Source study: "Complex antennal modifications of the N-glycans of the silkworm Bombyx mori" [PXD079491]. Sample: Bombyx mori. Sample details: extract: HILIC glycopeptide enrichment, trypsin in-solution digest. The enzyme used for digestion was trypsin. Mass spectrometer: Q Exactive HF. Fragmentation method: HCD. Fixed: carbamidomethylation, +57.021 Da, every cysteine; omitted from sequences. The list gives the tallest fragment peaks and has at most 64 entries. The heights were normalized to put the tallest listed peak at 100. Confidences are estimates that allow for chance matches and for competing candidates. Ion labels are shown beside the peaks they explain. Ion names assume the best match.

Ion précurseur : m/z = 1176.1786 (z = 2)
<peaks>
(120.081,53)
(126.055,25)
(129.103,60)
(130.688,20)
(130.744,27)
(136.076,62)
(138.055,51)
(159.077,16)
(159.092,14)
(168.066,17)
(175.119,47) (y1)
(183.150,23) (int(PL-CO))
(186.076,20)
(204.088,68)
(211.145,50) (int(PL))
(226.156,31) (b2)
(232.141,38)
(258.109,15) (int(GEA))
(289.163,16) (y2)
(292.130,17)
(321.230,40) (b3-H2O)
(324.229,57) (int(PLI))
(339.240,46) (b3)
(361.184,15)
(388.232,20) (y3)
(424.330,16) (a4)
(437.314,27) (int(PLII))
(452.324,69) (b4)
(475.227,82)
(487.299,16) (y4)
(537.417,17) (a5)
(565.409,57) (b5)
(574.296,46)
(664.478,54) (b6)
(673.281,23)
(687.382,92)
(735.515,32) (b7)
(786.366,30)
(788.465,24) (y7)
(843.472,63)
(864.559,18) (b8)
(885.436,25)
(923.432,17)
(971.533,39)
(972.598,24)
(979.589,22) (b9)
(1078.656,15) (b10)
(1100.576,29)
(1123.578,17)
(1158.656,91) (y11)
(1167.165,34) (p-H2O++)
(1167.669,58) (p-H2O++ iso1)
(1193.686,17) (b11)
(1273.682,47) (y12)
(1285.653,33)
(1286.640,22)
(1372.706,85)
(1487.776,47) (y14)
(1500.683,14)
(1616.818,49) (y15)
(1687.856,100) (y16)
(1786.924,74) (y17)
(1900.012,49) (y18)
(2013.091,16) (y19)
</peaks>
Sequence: KPLIIVAEDVDGEALSTLVVNR [near certain]
PTMs: none; Calculated monoisotopic mass: 2350.3108 Da; Precursor error: +13.5 ppm; Share of listed intensity explained: 53%; Bond coverage: 15 of 21; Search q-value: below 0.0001; Protein: Heat shock protein 60 (101741707, A0A8R2AFV9); Position in protein: 267-288; Organism: Bombyx mori; Measured neutral mass: 2350.343 Da; Order not fixed by the main ion series: K1-P2, G12-L15, S16-L18